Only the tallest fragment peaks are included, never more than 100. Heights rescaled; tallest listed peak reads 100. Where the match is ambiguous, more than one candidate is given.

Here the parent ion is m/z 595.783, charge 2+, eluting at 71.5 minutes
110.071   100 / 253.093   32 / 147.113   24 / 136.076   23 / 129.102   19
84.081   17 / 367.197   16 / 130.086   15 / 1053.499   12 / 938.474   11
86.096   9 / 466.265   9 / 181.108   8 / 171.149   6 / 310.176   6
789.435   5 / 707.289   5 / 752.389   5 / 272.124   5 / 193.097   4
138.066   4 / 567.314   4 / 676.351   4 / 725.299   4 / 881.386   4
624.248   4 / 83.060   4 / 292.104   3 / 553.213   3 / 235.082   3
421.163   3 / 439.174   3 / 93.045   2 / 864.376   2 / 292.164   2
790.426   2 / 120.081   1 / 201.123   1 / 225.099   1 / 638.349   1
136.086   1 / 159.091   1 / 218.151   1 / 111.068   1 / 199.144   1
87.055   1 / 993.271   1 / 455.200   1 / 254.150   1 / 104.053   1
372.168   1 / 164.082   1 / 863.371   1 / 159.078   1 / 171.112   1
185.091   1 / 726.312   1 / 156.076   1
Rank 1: HDWNATVGYK - 0.99
Modified residues: none
Molecular formula: C54H75N15O16
Calculated mass: 1189.5516 Da
Bond coverage: 9 of 9
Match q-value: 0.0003
Peak identities: imm K-NH3 84.081, imm N 87.055, imm H 110.071, y1-H2O 129.102, y1-NH3 130.086, imm Y 136.076, y1 147.113, imm W 159.091, int TV 201.123, a2 225.099, b2-H2O 235.082, b2 253.093, y2-H2O 292.164, y2 310.176, y3 367.197, int WNA 372.168, b3-H2O 421.163, b3 439.174, y4 466.265, b4 553.213, y5 567.314, b5 624.248, y6 638.349, b6-H2O 707.289, b6 725.299, y7 752.389, b8-H2O 863.371, b8 881.386, y8 938.474, y9 1053.499

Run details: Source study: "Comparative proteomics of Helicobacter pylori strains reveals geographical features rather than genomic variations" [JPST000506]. Digest: trypsin.